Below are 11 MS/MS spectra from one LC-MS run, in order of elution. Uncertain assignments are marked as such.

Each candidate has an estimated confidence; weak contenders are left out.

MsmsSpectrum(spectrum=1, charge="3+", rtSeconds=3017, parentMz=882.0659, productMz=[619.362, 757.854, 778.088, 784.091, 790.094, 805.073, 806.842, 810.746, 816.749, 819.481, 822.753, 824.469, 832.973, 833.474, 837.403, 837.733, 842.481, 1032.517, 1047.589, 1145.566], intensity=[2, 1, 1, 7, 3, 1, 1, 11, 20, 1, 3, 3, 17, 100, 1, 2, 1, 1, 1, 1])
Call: (tmt)-K(tmt)YS(ph)DSK(tmt)NSC(cam)S(ph)S(ph)INAR
Estimated confidence: 0.05
Next best: (tmt)-K(tmt)YS(ph)DSK(tmt)NS(ph)C(cam)SS(ph)INAR 0.05; (tmt)-K(tmt)YS(ph)DSK(tmt)NS(ph)C(cam)S(ph)SINAR 0.05; (tmt)-K(tmt)YS(ph)DS(ph)K(tmt)NSC(cam)SS(ph)INAR 0.05
Fragment matches (top candidate): 757.854 -> y(11)-H3PO4^2, 806.842 -> y(11)^2, 1032.517 -> b(4)

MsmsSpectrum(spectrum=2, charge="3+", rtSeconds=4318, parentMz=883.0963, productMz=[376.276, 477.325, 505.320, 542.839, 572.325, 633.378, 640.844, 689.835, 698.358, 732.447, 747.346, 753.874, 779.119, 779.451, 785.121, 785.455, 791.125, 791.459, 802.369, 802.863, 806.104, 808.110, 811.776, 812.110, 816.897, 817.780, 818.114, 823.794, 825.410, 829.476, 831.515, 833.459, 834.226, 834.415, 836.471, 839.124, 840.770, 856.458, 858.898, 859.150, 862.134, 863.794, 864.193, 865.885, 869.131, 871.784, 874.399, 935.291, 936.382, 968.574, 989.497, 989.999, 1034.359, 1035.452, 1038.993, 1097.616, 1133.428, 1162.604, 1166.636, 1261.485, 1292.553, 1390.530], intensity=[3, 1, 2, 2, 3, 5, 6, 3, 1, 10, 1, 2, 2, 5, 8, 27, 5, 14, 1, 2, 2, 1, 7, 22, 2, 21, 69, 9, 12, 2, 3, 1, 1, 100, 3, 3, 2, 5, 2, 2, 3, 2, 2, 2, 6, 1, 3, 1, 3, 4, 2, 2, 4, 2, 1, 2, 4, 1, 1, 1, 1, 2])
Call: (tmt)-NIDK(tmt)S(ph)SS(ph)DIS(ph)LERQK(tmt)
Estimated confidence: 0.20
Next best: (tmt)-NIDK(tmt)SS(ph)S(ph)DIS(ph)LERQK(tmt) 0.15; (tmt)-NIDK(tmt)S(ph)S(ph)SDIS(ph)LERQK(tmt) 0.15
Fragment matches (top candidate): 376.276 -> y(1), 542.839 -> y(7)-H3PO4^2, 572.325 -> b(3), 989.497 -> y(12)-H3PO4^2, 989.999 -> y(12)-H3PO4^2 isotope

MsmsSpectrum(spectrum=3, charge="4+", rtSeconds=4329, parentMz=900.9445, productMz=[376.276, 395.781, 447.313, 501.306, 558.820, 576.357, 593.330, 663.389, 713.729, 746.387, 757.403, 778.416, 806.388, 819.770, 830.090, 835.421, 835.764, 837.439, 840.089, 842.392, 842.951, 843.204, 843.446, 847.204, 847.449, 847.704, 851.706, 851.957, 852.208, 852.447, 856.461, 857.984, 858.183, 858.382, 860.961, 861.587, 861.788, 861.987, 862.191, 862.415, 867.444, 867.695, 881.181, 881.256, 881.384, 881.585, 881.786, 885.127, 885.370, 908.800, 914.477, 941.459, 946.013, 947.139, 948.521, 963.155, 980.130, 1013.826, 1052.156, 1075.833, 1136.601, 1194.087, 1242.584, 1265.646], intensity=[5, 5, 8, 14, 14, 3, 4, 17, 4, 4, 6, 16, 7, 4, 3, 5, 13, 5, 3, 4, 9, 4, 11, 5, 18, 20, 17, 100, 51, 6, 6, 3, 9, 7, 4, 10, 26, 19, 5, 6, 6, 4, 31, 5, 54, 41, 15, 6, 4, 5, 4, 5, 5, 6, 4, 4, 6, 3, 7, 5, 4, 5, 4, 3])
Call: (tmt)-DIK(tmt)ADDS(ph)NVDNK(tmt)AT(ph)ESTAVDSEAK(tmt) via the M+1 peak
Estimated confidence: 0.90
Chemical formula: C133[13C]16H249N33[15N]4O60P2
From protein: RNA-binding protein, putative (PF3D7_1330800, Q8IE18)
Organism: Plasmodium falciparum
Order not shown by the fragments: D1-D5, S7-D10, N11-T14, S16-T17, A18-V19
Fragment matches: 376.276 -> y(1), 447.313 -> y(2), 501.306 -> b(5)^2, 558.820 -> b(6)^2, 576.357 -> y(3), 593.330 -> b(7)-H3PO4^2, 663.389 -> y(4), 757.403 -> b(10)-H3PO4^2, 778.416 -> y(5), 806.388 -> b(10)^2, 941.459 -> b(19)^3, 946.013 -> y(14)-H3PO4^2, 948.521 -> y(7), 1136.601 -> y(9), 1265.646 -> y(10)

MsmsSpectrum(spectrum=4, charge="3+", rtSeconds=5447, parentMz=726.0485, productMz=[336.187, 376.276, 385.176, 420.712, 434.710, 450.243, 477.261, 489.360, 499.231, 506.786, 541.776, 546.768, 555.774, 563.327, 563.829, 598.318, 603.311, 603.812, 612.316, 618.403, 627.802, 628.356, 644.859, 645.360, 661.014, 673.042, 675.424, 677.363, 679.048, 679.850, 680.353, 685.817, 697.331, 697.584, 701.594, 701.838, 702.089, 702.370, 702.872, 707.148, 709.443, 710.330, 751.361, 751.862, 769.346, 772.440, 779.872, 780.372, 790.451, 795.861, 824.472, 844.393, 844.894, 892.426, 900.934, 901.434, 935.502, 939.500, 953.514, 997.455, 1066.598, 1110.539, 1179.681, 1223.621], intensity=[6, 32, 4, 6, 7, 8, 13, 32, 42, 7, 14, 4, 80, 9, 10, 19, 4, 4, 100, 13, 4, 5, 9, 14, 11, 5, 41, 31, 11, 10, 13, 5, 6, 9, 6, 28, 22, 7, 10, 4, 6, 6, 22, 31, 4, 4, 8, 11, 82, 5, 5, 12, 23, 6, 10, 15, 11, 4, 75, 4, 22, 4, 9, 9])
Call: (tmt)-RT(ph)SDVEIIYN(deam)GEIK(tmt)
Estimated confidence: 0.90
Chemical formula: C87[13C]8H157N20[15N]2O33P
From protein: E3 ubiquitin-protein ligase, putative (PF3D7_1004300, Q8IJZ4)
Organism: Plasmodium falciparum
Order not shown by the fragments: R1-D4
Fragment matches: 336.187 -> b(4)-H3PO4^2, 376.276 -> y(1), 385.176 -> b(4)^2, 434.710 -> b(5)^2, 450.243 -> b(6)-H3PO4^2, 477.261 -> y(6)^2, 489.360 -> y(2), 499.231 -> b(6)^2, 506.786 -> b(7)-H3PO4^2, 546.768 -> b(7)-H2O^2, 555.774 -> b(7)^2, 563.327 -> b(8)-H3PO4^2, 563.829 -> b(8)-H3PO4^2 isotope, 603.311 -> b(8)-H2O^2, 603.812 -> b(8)-H2O^2 isotope, 612.316 -> b(8)^2, 618.403 -> y(3), 644.859 -> b(9)-H3PO4^2, 645.360 -> b(9)-H3PO4^2 isotope, 675.424 -> y(4), 702.370 -> b(10)-H3PO4^2, 702.872 -> b(10)-H3PO4^2 isotope, 751.361 -> b(10)^2, 751.862 -> b(10)^2 isotope, 769.346 -> b(4), 772.440 -> y(5)-H2O, 779.872 -> b(11)^2, 780.372 -> b(11)^2 isotope, 790.451 -> y(5), 844.393 -> b(12)^2, 844.894 -> b(12)^2 isotope, 892.426 -> b(13)-NH3^2, 900.934 -> b(13)^2, 901.434 -> b(13)^2 isotope, 935.502 -> y(6)-H2O, 953.514 -> y(6), 997.455 -> b(6), 1066.598 -> y(7), 1110.539 -> b(7), 1179.681 -> y(8), 1223.621 -> b(8)

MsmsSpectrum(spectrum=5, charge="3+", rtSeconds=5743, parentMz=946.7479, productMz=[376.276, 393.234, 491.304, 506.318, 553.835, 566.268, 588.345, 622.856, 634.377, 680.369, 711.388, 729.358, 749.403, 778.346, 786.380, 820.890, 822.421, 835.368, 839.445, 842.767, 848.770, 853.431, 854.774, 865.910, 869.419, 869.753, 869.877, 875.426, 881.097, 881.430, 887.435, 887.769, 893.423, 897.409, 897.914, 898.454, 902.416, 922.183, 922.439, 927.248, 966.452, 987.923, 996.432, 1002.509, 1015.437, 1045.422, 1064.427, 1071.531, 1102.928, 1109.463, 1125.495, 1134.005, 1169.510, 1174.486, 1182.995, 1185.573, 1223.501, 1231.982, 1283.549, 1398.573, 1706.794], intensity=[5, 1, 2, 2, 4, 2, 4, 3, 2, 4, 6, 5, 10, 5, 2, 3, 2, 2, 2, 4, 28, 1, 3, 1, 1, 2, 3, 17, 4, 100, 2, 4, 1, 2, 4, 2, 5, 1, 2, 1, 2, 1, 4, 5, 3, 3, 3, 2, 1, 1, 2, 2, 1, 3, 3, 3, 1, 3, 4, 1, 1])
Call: (tmt)-YIQDK(tmt)S(ph)S(ph)DNS(ph)YQGYDK(tmt)
Estimated confidence: 0.99
Chemical formula: C106[13C]12H182N24[15N]3O47P3
From protein: Uncharacterized protein (PF3D7_0704300, A0A143ZVW7)
Organism: Plasmodium falciparum
Order not shown by the fragments: G13-Y14
Fragment matches: 376.276 -> y(1), 393.234 -> b(1), 491.304 -> y(2), 506.318 -> b(2), 553.835 -> b(5)^2, 588.345 -> b(6)-H3PO4^2, 634.377 -> b(3), 711.388 -> y(4), 729.358 -> b(8)-H3PO4^2, 749.403 -> b(4), 778.346 -> b(8)^2, 786.380 -> b(9)-H3PO4^2, 822.421 -> y(5)-NH3, 835.368 -> b(9)^2, 839.445 -> y(5), 869.877 -> b(10)-H3PO4^2, 996.432 -> y(12)-H3PO4^2, 1002.509 -> y(6), 1015.437 -> b(12)-H3PO4^2, 1045.422 -> y(12)^2, 1064.427 -> b(12)^2, 1071.531 -> y(7)-H3PO4, 1102.928 -> y(13)^2, 1169.510 -> y(7), 1182.995 -> b(15)-H3PO4^2, 1185.573 -> y(8)-H3PO4, 1223.501 -> y(15)^2, 1231.982 -> b(15)^2, 1283.549 -> y(8), 1398.573 -> y(9)

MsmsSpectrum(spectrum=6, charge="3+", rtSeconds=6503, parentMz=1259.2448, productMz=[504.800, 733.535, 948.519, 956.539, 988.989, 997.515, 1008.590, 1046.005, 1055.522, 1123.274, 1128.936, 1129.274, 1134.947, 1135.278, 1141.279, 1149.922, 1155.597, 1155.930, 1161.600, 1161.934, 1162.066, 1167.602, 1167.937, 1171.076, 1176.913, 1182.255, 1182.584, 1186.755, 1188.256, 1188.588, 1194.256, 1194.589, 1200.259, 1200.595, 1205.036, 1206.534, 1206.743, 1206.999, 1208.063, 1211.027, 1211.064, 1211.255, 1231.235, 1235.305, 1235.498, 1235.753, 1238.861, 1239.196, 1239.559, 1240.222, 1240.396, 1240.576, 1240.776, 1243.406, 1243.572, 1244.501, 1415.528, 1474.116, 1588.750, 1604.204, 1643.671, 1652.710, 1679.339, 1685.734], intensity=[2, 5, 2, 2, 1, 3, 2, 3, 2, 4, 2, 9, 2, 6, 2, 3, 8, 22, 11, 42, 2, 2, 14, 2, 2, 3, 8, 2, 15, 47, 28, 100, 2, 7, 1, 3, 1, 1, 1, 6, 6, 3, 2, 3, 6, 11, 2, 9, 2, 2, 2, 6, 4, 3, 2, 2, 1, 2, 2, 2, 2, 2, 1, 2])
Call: (tmt)-NSLNLANS(ph)QSS(ph)LK(tmt)DDLS(ph)S(ph)DC(cam)DK(tmt)K(tmt)
Estimated confidence: 0.20
Next best: (tmt)-NSLNLANS(ph)QS(ph)SLK(tmt)DDLS(ph)S(ph)DC(cam)DK(tmt)K(tmt) 0.20; (tmt)-NSLNLANSQS(ph)S(ph)LK(tmt)DDLS(ph)S(ph)DC(cam)DK(tmt)K(tmt) 0.10
Fragment matches (top candidate): 504.800 -> y(4)^2, 733.535 -> y(2), 956.539 -> b(7), 1008.590 -> y(4), 1046.005 -> b(14)^2, 1685.734 -> y(9)

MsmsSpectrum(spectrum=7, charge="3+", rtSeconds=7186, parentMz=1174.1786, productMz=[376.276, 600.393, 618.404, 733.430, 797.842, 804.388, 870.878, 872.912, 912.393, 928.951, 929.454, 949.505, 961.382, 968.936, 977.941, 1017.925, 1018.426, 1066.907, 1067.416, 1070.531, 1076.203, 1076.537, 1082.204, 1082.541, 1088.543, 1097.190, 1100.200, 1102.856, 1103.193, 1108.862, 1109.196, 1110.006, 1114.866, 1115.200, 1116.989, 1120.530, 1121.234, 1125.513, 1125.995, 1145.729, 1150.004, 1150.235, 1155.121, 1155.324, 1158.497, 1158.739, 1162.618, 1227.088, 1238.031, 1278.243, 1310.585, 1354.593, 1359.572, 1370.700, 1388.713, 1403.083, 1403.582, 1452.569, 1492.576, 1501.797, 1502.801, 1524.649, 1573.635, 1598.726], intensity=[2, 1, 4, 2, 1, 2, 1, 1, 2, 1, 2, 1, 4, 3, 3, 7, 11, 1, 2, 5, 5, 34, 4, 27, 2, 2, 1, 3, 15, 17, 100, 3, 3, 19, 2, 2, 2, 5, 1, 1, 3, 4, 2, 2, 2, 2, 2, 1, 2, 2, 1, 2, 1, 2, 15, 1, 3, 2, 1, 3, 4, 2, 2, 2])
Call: (tmt)-ERC(cam)ES(ph)SFYRS(ph)FT(ph)LPENVSEDEIK(tmt)
Estimated confidence: 0.30
Next best: (tmt)-ERC(cam)ESS(ph)FYRS(ph)FT(ph)LPENVSEDEIK(tmt) 0.25; (tmt)-ERC(cam)ES(ph)S(ph)FYRS(ph)FTLPENVSEDEIK(tmt) 0.10; (tmt)-ERC(cam)ES(ph)S(ph)FYRSFT(ph)LPENVSEDEIK(tmt) 0.10
Fragment matches (top candidate): 376.276 -> y(1), 600.393 -> y(3)-H2O, 618.404 -> y(3), 733.430 -> y(4), 804.388 -> b(4), 870.878 -> b(11)-H3PO4^2, 949.505 -> y(6), 961.382 -> b(12)-H3PO4^2, 1017.925 -> b(13)-H3PO4^2, 1018.426 -> b(13)-H3PO4^2 isotope, 1066.907 -> b(13)^2, 1067.416 -> b(13)^2 isotope, 1150.004 -> y(16)-NH3^2, 1162.618 -> y(8), 1370.700 -> y(10)-H2O, 1388.713 -> y(10), 1403.083 -> b(20)-H3PO4^2, 1403.582 -> b(20)-H3PO4^2 isotope, 1501.797 -> y(11), 1502.801 -> y(11) isotope, 1524.649 -> b(9)

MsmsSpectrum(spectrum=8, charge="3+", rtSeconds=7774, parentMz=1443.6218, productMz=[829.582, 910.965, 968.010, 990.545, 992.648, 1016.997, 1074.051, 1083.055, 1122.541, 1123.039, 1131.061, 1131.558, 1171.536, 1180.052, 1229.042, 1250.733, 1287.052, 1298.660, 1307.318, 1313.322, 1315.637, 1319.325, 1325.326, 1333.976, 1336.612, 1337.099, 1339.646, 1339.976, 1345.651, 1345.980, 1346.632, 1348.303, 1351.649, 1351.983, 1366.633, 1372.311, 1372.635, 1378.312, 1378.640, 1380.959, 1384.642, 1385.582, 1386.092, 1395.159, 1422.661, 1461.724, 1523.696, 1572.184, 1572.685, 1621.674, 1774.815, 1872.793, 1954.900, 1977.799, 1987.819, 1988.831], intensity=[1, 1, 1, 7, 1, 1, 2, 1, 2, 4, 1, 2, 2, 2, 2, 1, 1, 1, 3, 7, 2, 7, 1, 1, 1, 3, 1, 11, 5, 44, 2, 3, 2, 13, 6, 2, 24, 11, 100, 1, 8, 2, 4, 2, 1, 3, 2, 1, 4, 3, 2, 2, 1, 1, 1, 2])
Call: (tmt)-SSK(tmt)C(cam)S(ph)PLYS(ph)EDDT(ph)EIES(ph)NEEEEYALIRK(tmt)
Estimated confidence: 0.75
Next best: (tmt)-SS(ph)K(tmt)C(cam)SPLYS(ph)EDDT(ph)EIES(ph)NEEEEYALIRK(tmt) 0.10
From protein: Leucine-rich repeat protein (PF3D7_0612200, C6KSW6)
Organism: Plasmodium falciparum
Fragment matches (top candidate): 829.582 -> y(5), 910.965 -> y(13)-H3PO4^2, 990.545 -> b(5)-H3PO4, 992.648 -> y(6), 1122.541 -> y(16)-H3PO4^2, 1123.039 -> y(16)-H3PO4^2 isotope, 1171.536 -> y(16)^2, 1180.052 -> y(17)-H3PO4^2, 1229.042 -> y(17)^2, 1250.733 -> y(8), 1298.660 -> b(7), 1385.582 -> y(20)-H3PO4^2, 1386.092 -> y(20)-H3PO4^2 isotope, 1461.724 -> b(8), 1572.184 -> y(23)-H3PO4^2, 1774.815 -> b(11)-H3PO4, 1872.793 -> b(11), 1987.819 -> b(12), 1988.831 -> b(12) isotope

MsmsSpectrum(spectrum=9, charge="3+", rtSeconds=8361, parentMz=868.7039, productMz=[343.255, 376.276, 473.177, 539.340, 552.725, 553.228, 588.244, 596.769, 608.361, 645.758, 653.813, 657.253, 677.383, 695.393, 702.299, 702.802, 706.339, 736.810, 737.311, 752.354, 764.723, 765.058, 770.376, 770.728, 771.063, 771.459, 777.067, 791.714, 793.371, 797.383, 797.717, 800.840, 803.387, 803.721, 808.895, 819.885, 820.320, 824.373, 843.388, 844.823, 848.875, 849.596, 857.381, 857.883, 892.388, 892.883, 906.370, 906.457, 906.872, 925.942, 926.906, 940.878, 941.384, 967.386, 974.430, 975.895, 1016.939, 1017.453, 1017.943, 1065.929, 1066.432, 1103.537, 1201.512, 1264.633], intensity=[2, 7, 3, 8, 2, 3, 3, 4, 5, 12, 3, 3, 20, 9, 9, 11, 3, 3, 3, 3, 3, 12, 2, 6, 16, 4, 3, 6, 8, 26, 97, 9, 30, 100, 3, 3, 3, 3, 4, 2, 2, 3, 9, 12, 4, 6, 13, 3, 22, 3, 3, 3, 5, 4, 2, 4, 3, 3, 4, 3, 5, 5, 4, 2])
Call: (tmt)-S(ph)MEYFHADIS(ph)QISS(ph)YK(tmt)
Estimated confidence: 0.85
Chemical formula: C101[13C]8H167N22[15N]2O41P3S
From protein: Major facilitator superfamily domain-containing protein, putative (PF3D7_1203400, Q8I611)
Organism: Plasmodium falciparum
Order not shown by the fragments: S1-E3, S10-Q11
Fragment matches: 376.276 -> y(1), 539.340 -> y(2), 552.725 -> b(6)^2, 553.228 -> b(6)^2 isotope, 588.244 -> b(7)^2, 596.769 -> b(8)-H3PO4^2, 608.361 -> y(3)-H3PO4, 645.758 -> b(8)^2, 657.253 -> b(3), 695.393 -> y(4)-H3PO4, 702.299 -> b(9)^2, 702.802 -> b(9)^2 isotope, 706.339 -> y(3), 736.810 -> b(10)-H3PO4^2, 737.311 -> b(10)-H3PO4^2 isotope, 770.376 -> y(11)-H3PO4^2, 793.371 -> y(4), 800.840 -> b(11)-H3PO4^2, 820.320 -> b(4), 857.381 -> b(12)-H3PO4^2, 857.883 -> b(12)-H3PO4^2 isotope, 906.370 -> b(12)^2, 906.457 -> y(5), 906.872 -> b(12)^2 isotope, 940.878 -> b(13)-H2O^2, 941.384 -> b(13)-H2O^2 isotope, 967.386 -> b(5), 974.430 -> y(13)^2, 1065.929 -> b(15)-H3PO4^2, 1066.432 -> b(15)-H3PO4^2 isotope, 1103.537 -> y(7)-H3PO4, 1201.512 -> y(7)

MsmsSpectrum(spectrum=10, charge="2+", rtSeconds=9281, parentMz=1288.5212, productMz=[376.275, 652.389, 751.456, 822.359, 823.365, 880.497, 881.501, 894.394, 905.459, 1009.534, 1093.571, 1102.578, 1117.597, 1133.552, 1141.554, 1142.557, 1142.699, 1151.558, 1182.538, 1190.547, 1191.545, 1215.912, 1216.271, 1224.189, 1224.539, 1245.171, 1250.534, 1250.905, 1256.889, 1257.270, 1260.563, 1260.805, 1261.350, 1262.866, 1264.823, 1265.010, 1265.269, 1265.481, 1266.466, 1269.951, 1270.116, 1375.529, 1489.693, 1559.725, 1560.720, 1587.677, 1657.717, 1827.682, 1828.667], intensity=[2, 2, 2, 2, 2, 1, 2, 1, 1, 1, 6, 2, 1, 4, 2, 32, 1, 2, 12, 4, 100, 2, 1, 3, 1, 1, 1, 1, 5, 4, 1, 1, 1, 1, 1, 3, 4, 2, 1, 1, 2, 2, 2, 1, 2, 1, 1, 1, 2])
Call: (tmt)-S(ph)AEGS(ph)VAS(ph)DIT(ph)EEVFEK(tmt)
Estimated confidence: 0.65
Fragment matches: 376.275 -> y(1), 652.389 -> y(3), 751.456 -> y(4), 822.359 -> b(6)-H3PO4, 880.497 -> y(5), 1009.534 -> y(6), 1190.547 -> y(7)

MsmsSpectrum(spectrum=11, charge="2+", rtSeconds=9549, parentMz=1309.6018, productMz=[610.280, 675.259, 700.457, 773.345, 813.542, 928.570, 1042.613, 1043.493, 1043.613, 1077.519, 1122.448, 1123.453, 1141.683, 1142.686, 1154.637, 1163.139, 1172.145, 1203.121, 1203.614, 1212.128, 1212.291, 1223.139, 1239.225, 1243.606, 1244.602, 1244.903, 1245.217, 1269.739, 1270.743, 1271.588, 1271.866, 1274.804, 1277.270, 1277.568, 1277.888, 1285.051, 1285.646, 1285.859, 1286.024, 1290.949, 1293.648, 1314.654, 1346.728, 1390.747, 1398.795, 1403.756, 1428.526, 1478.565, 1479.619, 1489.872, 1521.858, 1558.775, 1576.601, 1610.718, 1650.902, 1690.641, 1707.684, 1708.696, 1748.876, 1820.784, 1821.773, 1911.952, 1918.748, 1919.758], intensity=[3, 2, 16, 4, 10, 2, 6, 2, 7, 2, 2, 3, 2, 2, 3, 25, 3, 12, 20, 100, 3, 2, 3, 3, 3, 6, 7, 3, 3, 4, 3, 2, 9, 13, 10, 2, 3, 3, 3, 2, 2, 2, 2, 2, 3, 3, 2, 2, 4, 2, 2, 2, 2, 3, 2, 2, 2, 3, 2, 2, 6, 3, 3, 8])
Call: (tmt)-S(ph)NVYS(ph)S(ph)IEQVNDLPLNK(tmt)
Estimated confidence: 0.85
Next best: (tmt)-SNVY(ph)S(ph)S(ph)IEQVNDLPLNK(tmt) 0.05
Chemical formula: C99[13C]8H177N24[15N]2O43P3
From protein: Putative E3 ubiquitin-protein ligase protein PFF1365c (PFF1365c, C6KTB7)
Organism: Plasmodium falciparum
Order not shown by the fragments: S1-V3, S5-I7, P14-K17
Fragment matches (top candidate): 610.280 -> b(3), 700.457 -> y(4), 773.345 -> b(4), 813.542 -> y(5), 928.570 -> y(6), 1042.613 -> y(7), 1043.613 -> y(7) isotope, 1122.448 -> b(7)-H3PO4, 1123.453 -> b(7)-H3PO4 isotope, 1141.683 -> y(8), 1142.686 -> y(8) isotope, 1269.739 -> y(9), 1270.743 -> y(9) isotope, 1398.795 -> y(10), 1576.601 -> b(10), 1690.641 -> b(11), 1707.684 -> b(12)-H3PO4, 1708.696 -> b(12)-H3PO4 isotope, 1820.784 -> b(13)-H3PO4, 1918.748 -> b(13)

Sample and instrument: The sample was obtained from Plasmodium falciparum 3D7. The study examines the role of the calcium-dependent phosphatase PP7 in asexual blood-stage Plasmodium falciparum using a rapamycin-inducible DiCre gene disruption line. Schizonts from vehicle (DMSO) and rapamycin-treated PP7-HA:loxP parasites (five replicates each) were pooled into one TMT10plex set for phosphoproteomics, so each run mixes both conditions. Conditions of this sample: strain: 3D7 DiCre PP7-HA:loxP; material: schizonts (saponin-lysed parasite pellet); medium: RPMI 1640 with Albumax II in human erythrocytes; extract: SMOAC phosphopeptide enrichment, basic reversed-phase fractionation; tmt channels: vehicle (DMSO) vs rapamycin-induced PP7 disruption, 5 each; fraction: fraction 4. Enzymatic digestion was performed using trypsin. Instrument used: Orbitrap Eclipse. Fragmentation used: CID.